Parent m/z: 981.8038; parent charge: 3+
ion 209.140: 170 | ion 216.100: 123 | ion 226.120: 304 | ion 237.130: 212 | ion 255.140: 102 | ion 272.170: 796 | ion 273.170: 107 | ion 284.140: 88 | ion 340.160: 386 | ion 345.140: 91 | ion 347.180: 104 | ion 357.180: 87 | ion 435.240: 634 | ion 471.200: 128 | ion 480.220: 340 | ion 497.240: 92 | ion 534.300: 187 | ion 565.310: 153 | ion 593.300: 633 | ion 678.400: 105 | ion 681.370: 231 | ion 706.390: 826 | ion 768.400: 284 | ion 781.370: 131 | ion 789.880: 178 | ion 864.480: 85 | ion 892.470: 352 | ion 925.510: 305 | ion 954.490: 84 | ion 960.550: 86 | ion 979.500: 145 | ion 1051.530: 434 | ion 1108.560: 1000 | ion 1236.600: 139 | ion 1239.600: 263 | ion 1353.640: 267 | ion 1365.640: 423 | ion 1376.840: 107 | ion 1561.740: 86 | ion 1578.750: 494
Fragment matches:
272.170,y2
435.240,y3
534.300,y4
681.370,y5
768.400,y6
954.490,y7
1051.530,y8
1108.560,y9
1239.600,y10
1353.640,y11
1578.750,y13
789.880,y13^2
237.130,b2
480.220,b4
593.300,b5
706.390,b6
892.470,b7
979.500,b8
1236.600,b10
1365.640,b11
1561.740,y13-NH3
781.370,y13-NH3^2
347.180,b3-H2O
209.140,a2
565.310,a5
216.100,int(SQ)
226.120,int(PQ)
284.140,int(PW)
340.160,int(PQN)
345.140,int(SQE)
471.200,int(PQNM)
497.240,int(SFVY)
Call: HVQDIIWSQEEPQNMGPWSFVYPR (confident, 99%)
Mods: none | Bonds covered: 18 of 23 | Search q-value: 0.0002 | Observed mass: 2942.390 Da | Order not shown by the fragments: H1-V2, Q3-D4, Q9-E10, P12-Q13, P23-R24

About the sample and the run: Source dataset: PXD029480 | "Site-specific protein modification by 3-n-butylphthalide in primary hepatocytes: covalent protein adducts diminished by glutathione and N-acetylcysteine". The biological material was derived from Rattus norvegicus. The digestion used trypsin. Mass spectrometer: Q Exactive HF-X.